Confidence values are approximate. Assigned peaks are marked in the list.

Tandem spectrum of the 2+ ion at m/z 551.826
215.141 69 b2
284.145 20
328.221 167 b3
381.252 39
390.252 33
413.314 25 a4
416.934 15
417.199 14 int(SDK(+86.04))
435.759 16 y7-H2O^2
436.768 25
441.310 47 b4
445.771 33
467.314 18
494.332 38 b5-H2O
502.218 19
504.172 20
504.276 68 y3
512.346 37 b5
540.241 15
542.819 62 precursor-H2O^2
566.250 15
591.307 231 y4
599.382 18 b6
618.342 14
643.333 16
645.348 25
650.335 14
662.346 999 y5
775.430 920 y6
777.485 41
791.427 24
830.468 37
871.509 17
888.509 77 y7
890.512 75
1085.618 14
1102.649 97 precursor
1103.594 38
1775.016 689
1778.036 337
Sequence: TIILASDK(+86.04)R
Assignment confidence: strong
Observed mass: 1101.637 Da
Termini: one end was not made by the enzyme
Residues whose order the peaks leave open: T1-I2, D7-R9

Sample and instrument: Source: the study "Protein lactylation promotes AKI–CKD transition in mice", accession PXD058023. Sample origin: Mus musculus. Conditions of this sample: material: kidney. For digestion, trypsin was used. Recorded on timsTOF Pro. Fragments with a clear isotope pattern were recalculated as singly charged ions.